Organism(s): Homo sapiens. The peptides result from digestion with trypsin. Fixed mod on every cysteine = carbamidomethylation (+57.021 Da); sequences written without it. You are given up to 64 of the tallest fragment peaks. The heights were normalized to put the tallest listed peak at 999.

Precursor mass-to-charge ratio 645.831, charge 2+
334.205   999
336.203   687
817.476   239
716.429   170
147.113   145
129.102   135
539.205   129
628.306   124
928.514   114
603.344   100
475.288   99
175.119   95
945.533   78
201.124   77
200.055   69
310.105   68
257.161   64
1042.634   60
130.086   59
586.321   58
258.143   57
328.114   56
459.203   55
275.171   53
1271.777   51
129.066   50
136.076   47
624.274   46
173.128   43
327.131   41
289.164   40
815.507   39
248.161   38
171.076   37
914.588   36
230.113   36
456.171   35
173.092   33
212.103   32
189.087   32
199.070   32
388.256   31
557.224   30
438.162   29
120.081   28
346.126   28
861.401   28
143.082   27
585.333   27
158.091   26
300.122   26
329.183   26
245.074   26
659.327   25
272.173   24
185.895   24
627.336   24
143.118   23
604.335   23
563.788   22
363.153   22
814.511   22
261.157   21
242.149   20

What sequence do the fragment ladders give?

The precursor appears at m/z 645.831 with charge 2+; its neutral mass is 1289.647 Da.

y ladder, starting at 19.018 for water plus a proton, read from the C-terminus:
y1 147.113: +128.095 = K
y2 275.171: +128.058 = Q
y3 388.256: +113.085 = L/I
y4 475.288: +87.032 = S
y5 603.344: +128.056 = Q
y6 716.429: +113.085 = L/I
y7 817.476: +101.047 = T
y8 945.533: +128.057 = Q
From the final y ion to the whole peptide (MH+): 345.12 = unidentified residues

b series, reading in from the N-terminus, initial value a proton (1.007):
b2 245.074: +244.067 = possibly D + E (order not shown)
b3 346.126: +101.052 = T

From these steps alone: [244.067]TQTLQSLQK. Read L as L or I.

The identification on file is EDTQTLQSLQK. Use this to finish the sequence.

- ED: calculated 244.070, observed 244.067
Whole peptide: calculated 1289.646 Da, measured 1289.647.

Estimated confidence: near certain
Ions assigned:
| m/z | ion |
|---|---|
| 129.102 | y1-H2O |
| 130.086 | y1-NH3 |
| 147.113 | y1 |
| 245.074 | b2 |
| 257.161 | y2-H2O |
| 258.143 | y2-NH3 |
| 275.171 | y2 |
| 328.114 | b3-H2O |
| 329.183 | LQS internal |
| 346.126 | b3 |
| 388.256 | y3 |
| 456.171 | b4-H2O |
| 475.288 | y4 |
| 557.224 | b5-H2O |
| 585.333 | y5-H2O |
| 586.321 | y5-NH3 |
| 603.344 | y5 |
| 716.429 | y6 |
| 817.476 | y7 |
| 928.514 | y8-NH3 |
| 945.533 | y8 |